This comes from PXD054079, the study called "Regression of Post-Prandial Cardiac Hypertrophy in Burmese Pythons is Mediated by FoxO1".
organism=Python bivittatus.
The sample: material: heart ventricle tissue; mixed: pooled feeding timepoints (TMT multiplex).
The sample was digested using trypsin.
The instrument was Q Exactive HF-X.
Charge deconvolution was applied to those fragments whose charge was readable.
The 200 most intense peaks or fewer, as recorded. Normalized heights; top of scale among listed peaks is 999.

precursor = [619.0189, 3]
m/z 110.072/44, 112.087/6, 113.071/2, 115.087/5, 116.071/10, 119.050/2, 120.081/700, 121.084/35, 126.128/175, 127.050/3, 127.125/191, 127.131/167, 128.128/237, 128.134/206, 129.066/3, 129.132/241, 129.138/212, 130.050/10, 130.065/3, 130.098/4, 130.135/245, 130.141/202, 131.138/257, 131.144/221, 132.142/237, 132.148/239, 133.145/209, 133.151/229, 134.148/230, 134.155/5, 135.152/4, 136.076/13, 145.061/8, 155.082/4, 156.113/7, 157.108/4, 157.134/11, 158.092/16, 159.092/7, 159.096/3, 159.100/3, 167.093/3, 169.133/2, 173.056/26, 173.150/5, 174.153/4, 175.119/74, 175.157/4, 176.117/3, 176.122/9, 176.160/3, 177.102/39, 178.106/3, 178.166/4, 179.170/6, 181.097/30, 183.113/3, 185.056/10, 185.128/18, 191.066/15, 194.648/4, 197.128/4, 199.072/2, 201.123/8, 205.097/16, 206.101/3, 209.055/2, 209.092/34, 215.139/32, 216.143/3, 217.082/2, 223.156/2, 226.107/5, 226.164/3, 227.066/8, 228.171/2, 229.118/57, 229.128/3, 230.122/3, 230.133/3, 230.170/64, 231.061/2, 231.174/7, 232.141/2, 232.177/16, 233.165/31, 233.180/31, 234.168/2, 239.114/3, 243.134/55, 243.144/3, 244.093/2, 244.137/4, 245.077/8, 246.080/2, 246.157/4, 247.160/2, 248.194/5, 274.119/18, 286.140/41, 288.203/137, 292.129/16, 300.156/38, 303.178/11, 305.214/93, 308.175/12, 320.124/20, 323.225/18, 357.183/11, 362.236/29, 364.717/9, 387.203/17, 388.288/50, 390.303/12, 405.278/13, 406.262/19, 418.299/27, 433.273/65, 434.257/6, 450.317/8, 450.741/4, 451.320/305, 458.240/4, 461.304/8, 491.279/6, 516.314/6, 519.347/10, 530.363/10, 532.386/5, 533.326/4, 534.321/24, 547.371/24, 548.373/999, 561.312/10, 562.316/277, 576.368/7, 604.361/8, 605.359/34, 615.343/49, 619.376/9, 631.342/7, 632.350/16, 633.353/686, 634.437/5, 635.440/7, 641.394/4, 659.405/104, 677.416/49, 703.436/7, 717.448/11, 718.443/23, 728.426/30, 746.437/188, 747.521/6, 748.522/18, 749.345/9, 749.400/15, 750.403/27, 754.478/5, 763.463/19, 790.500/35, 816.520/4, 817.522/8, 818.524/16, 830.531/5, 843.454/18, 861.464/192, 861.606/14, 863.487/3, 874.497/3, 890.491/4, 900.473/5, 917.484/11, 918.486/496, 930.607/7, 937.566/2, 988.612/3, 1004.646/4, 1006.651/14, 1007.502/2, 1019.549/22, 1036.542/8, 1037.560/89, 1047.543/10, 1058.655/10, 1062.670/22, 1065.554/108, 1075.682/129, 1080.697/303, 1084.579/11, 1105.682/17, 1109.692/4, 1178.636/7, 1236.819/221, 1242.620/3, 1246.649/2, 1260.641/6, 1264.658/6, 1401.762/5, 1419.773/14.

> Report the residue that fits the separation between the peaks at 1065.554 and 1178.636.
For a gap of 113.082, the match is leucine or isoleucine (L/I), with residue mass 113.084.

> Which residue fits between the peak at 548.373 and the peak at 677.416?
The gap equals 129.043 and corresponds to glutamate (E), which has a residue mass of 129.043.

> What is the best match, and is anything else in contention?
[TMTpro]-GAEALDGFLEPK[TMTpro] (very high)

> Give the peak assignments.
imm F at 120.081, imm F isotope at 121.084, tag reporter at 126.128, tag reporter at 127.125, tag reporter at 127.131, tag reporter at 128.128, tag reporter at 128.134, tag reporter at 129.132, tag reporter at 129.138, tag reporter at 130.135, tag reporter at 130.141, tag reporter at 131.138, tag reporter at 131.144, tag reporter at 132.142, tag reporter at 132.148, tag reporter at 133.145, tag reporter at 133.151, tag reporter at 134.148, tag reporter at 134.155, tag reporter at 135.152, internal-DG-CO at 145.061, internal-AL-CO at 157.134, internal-DG at 173.056, internal-GF-CO at 177.102, internal-GF-CO isotope at 178.106, internal-AL at 185.128, internal-LD-CO at 201.123, internal-GF at 205.097, internal-GF isotope at 206.101, internal-LE-CO at 215.139, internal-LE-CO isotope at 216.143, y1²⁺ at 226.164, internal-LD at 229.118, internal-LD isotope at 230.122, internal-LE at 243.134, internal-LE isotope at 244.137, internal-LDG at 286.140, internal-ALD at 300.156, whole tag at 305.214, internal-DGF at 320.124, b1 at 362.236, a2 at 405.278, b2 at 433.273, y1 at 451.320, y2-H2O at 530.363, a3 at 534.321, y2 at 548.373, b3 at 562.316, a4 at 605.359, b4-H2O at 615.343, b4 at 633.353, y3-H2O at 659.405, y3 at 677.416, a5 at 718.443, b5-H2O at 728.426, b5 at 746.437, y4 at 790.500, b6-H2O at 843.454, b6 at 861.464, a7 at 890.491, b7-H2O at 900.473, b7 at 918.486, y5 at 937.566, a8 at 1037.560, b8-H2O at 1047.543, b8 at 1065.554, b9 at 1178.636

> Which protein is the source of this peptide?
Hematopoietic progenitor cell antigen CD34 (CD34, A0A9F2NIE5), residues 227 to 238.

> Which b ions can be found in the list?
b1, b2, b3, b4, b5, b6, b7, b8 and b9.

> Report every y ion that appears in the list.
y1, y2, y3, y4 and y5.